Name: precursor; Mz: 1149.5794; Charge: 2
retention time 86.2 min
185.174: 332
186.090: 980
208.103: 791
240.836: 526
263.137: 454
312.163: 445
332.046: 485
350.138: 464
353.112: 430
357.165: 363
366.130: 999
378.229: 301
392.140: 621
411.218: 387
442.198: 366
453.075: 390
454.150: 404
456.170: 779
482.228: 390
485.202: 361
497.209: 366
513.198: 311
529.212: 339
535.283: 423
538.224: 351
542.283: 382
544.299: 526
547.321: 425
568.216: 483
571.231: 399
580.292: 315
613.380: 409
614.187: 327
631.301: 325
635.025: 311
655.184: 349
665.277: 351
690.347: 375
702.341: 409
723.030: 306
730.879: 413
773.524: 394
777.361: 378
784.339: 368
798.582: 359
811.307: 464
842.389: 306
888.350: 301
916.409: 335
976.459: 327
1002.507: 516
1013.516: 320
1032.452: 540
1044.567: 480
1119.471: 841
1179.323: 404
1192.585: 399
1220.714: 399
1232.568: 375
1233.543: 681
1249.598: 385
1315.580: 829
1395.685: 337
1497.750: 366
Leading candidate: QPLGPVDVLFLSGGTDGQDGPTK 0.60; or another sequence or form 0.40
Measured neutral mass: 2297.144 Da
Annotated peaks:
ion	m/z
y12	1119.471
y11	1032.452
y7	702.341
b7-NH3	690.347
y13	1232.568

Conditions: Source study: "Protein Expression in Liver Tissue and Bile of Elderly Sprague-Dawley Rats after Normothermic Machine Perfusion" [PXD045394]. Derived from Rattus norvegicus. Sample details: strain: Sprague-Dawley; material: liver tissue. The digestion used trypsin. Mass spectrometer used: impact II.